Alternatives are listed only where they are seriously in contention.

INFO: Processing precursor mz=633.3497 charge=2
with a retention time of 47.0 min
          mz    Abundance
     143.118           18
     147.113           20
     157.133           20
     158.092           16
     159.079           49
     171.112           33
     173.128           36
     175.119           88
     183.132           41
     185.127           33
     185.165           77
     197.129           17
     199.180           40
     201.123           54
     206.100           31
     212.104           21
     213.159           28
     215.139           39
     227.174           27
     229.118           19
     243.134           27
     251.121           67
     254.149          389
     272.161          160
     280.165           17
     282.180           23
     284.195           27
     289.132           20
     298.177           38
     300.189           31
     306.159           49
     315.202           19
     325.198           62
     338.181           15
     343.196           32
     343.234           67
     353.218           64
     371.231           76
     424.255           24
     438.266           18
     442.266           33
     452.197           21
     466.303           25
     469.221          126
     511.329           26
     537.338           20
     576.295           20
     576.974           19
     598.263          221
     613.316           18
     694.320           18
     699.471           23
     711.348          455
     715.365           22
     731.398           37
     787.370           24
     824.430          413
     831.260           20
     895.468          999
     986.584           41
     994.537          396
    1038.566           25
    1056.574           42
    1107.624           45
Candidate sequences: {"ASLVALLEYMR": 0.99}
Mods: none | Formula: C57H96N14O16S | Calculated monoisotopic mass: 1264.6849 Da | Cleavages seen: 9 of 10 | Neutral mass: 1264.685 Da | Stretches of unproven order: A1-S2
Peak labels: [(175.119, "y1"), (306.159, "y2"), (469.221, "y3"), (598.263, "y4"), (711.348, "y5"), (824.430, "y6"), (895.468, "y7"), (994.537, "y8"), (1107.624, "y9"), (159.079, "b2"), (272.161, "b3"), (371.231, "b4"), (442.266, "b5"), (158.092, "y1-NH3"), (289.132, "y2-NH3"), (452.197, "y3-NH3"), (694.320, "y5-NH3"), (254.149, "b3-H2O"), (353.218, "b4-H2O"), (424.255, "b5-H2O"), (537.338, "b6-H2O"), (343.234, "a4"), (143.118, "int(VA-CO)"), (157.133, "int(AL-CO)"), (171.112, "int(VA)"), (173.128, "int(SL-CO)"), (185.127, "int(AL)"), (185.165, "int(LV-CO)"), (199.180, "int(LL-CO)"), (201.123, "int(SL)"), (213.159, "int(LV)"), (215.139, "int(LE-CO)"), (227.174, "int(LL)"), (243.134, "int(LE)"), (282.180, "int(SLV-H2O)"), (284.195, "int(LVA)"), (300.189, "int(SLV)")]

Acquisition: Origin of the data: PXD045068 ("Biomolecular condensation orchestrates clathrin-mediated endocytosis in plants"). This one is from Arabidopsis thaliana. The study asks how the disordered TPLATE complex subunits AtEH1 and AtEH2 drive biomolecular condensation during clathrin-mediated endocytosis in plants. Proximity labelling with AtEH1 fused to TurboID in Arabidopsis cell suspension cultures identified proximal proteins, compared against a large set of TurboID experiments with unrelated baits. Experimental condition: strain: PSB-D; material: cell suspension culture. Proteins were cut into peptides with trypsin. Instrument used: Q Exactive.